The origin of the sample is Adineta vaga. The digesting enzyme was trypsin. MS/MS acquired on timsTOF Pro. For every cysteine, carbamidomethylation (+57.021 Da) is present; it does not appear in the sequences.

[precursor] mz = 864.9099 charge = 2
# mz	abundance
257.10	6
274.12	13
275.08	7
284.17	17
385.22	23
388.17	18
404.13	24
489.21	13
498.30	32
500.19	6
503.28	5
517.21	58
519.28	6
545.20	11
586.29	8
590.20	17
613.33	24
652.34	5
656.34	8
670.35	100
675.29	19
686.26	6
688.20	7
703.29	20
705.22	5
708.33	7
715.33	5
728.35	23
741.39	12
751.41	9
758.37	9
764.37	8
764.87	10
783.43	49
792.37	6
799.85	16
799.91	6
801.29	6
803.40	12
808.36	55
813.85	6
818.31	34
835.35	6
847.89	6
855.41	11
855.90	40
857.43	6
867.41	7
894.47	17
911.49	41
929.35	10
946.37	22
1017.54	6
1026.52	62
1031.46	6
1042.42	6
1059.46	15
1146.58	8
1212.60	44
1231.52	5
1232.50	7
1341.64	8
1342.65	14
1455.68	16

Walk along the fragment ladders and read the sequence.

With a charge of 2+, the precursor at m/z 864.9099 amounts to 1727.805 Da as a neutral molecule.

The y series goes from the C-terminus, and its starting value is water plus a proton (19.018):
y2 284.17: +265.15 = a gap, perhaps H + K
y3 385.22: +101.05 = T
y4 498.30: +113.08 = L/I
y5 613.33: +115.03 = D
y6 670.35: +57.02 = G
y7 783.43: +113.08 = L/I
y8 911.49: +128.06 = Q
y9 1026.52: +115.03 = D
y10 1212.60: +186.08 = W
y11 1341.64: +129.04 = E
y12 1455.68: +114.04 = N
Difference between MH+ and the last y ion: 273.13 = a gap, perhaps C(+57.02) + L/I

Reading from the N-terminal end, the b series starts at a proton (1.007):
b2 274.12: +273.11 = a gap, perhaps C(+57.02) + L/I, or S + W
b3 388.17: +114.05 = N
b4 517.21: +129.04 = E
b5 703.29: +186.08 = W
b6 818.31: +115.02 = D
b7 946.37: +128.06 = Q
b8 1059.46: +113.09 = L/I
b10 1231.52: +172.06 = a gap, perhaps D + G

The steps fix [273.11]NEWDQLGDLT[265.15], where a mass stands for residues that they leave open. Read L as L or I.

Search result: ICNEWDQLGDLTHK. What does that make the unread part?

- IC(cam): calculated 273.115, observed 273.11
- HK: calculated 265.154, observed 265.15
Peptide mass: 1727.794 Da (calculated).

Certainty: high, 99%
Annotation:
b2	274.12
y2	284.17
y3	385.22
b3	388.17
CNE internal	404.13
a4	489.21
y4	498.30
b4-NH3	500.19
b4	517.21
NEWD internal	545.20
CNEW internal	590.20
y5	613.33
y6-H2O	652.34
y6	670.35
b5-NH3	686.26
b5	703.29
y12^2	728.35
y7	783.43
y13-NH3^2	799.85
b6-NH3	801.29
y13^2	808.36
b6	818.31
parent-H2O^2	855.90
y8-NH3	894.47
y8	911.49
b7-NH3	929.35
b7	946.37
y9	1026.52
a8	1031.46
b8-NH3	1042.42
b8	1059.46
y10	1212.60
b10	1231.52
y11	1341.64
y12	1455.68